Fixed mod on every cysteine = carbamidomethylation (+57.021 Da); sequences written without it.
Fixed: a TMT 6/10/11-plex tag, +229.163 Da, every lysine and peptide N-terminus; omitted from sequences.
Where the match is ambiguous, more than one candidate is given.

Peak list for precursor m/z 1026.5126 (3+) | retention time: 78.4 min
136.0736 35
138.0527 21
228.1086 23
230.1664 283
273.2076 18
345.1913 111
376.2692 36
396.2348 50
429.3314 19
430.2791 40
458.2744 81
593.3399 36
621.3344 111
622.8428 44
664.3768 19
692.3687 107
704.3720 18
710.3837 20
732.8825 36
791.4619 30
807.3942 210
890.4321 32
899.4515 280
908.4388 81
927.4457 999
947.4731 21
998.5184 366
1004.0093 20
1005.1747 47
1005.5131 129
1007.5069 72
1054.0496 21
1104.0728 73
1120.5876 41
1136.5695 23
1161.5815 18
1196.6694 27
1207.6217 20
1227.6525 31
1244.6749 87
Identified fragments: y1 +K at 376.2692 | y4 +RMQ at 791.4619 | y4^2 at 396.2348 | y9 at 1244.6749 | y9^2 at 622.8428 | y10^2 +Y at 704.3720 | b1 +D at 345.1913 | b2 +L at 458.2744 | b3 +Y at 621.3344 | b4 +A at 692.3687 | b5 +N(deam) at 807.3942 | b6 +T at 908.4388 | b7 +V at 1007.5069 | b8 +L at 1120.5876 | b9 +S at 1207.6217 | y9-NH3 at 1227.6525 | y15-NH3^2 at 927.4457 | b6-H2O at 890.4321 | a2 at 430.2791 | a3 at 593.3399 | a4 at 664.3768 | precursor-CH4SO^3 at 1005.1747 | imm Y at 136.0736 | tag ion at 230.1664 | precursor-CH4SO^3 M+1 at 1005.5131
First choice: DLYAN(deam)TVLSGGTTM(ox)YPGIADRMQK, 0.50; or DLYAN(deam)TVLSGGTTM(ox)YPGLADRMQK, 0.50
The sequence fits with Ile and with Leu.
Observed mass: 3076.516 Da

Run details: Source species: Mus musculus. Recorded for this sample: run type: fraction series; material: striatum; mixed conditions: vehicle + L-dopa and sitagliptin + L-dopa; fraction: fraction 05. Proteolytic enzyme: trypsin. Fragmentation was carried out by HCD, with Orbitrap Exploris 240 as the instrument.